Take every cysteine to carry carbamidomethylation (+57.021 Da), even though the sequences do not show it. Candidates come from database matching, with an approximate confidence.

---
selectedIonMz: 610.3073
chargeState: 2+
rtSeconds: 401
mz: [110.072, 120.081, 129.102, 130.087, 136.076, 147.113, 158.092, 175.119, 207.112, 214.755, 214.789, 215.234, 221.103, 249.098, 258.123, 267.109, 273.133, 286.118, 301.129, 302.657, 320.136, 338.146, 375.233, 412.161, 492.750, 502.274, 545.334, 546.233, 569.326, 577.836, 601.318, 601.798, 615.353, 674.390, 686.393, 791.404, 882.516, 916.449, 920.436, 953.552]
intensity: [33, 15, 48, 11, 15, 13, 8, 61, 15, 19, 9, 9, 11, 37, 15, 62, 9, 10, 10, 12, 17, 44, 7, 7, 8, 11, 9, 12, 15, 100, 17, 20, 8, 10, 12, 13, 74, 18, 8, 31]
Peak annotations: 136.076 is immonium Y, 158.092 is y1-17, 175.119 is y1, 338.146 is b5^2, 545.334 is y4, 546.233 is b4, 601.798 is prec-17^2, 674.390 is y5, 916.449 is b7
Sequence: (pyro)-QRYDELKER
Confidence in the match: low, 60%
Alternative assignments: anything else [low, 40%]
Measured neutral mass: 1218.600 Da

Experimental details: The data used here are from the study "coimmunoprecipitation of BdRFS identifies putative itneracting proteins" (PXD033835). The biological material was derived from Brachypodium distachyon. Sample conditions: material: leaf; health: healthy; extract: co-immunoprecipitation eluate, in-gel trypsin digest. The digesting enzyme was trypsin. Tandem mass spectra were obtained on Q Exactive HF by means of HCD fragmentation.